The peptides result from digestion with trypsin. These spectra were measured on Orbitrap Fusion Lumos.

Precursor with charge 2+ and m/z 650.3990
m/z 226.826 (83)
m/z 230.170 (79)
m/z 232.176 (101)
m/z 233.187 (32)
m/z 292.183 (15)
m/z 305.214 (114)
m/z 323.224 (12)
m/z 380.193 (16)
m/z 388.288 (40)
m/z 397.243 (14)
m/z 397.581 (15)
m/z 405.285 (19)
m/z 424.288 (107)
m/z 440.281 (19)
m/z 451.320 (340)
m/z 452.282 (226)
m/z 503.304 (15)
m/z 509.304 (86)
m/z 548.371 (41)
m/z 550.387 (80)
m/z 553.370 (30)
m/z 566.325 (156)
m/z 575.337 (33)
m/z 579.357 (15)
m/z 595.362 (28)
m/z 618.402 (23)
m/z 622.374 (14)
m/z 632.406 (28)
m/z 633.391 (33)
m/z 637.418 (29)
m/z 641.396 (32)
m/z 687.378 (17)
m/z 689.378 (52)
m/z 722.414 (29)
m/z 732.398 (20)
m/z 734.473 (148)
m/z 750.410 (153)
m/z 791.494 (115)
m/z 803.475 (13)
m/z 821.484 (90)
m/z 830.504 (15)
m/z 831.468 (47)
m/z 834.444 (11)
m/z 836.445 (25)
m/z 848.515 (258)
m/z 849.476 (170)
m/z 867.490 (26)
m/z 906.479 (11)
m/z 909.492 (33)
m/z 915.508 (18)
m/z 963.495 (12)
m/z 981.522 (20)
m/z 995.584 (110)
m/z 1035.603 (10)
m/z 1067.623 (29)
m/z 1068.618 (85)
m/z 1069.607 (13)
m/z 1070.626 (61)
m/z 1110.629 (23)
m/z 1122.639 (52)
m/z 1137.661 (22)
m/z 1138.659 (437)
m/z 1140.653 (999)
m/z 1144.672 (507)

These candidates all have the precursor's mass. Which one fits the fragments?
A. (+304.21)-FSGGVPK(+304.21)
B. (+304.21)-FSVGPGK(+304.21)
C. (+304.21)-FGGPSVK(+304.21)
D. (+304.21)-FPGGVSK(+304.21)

C fits best. Matches (b and y ions) = 5 for A, 4 for B, 11 for C and 5 for D.

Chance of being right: 99%
Fragment annotation: y1 451.320, y6 848.515, b1 452.282, b6 849.476, b3 566.325, b5 750.410, y4 734.473, y5 791.494, whole tag 305.214, a1 424.288, a6 821.484, b2 509.304, y2 550.387, b6-H2O 831.468, prec-H2O++ 641.396, a5 722.414, y3 637.418, b5-H2O 732.398, y6-H2O 830.504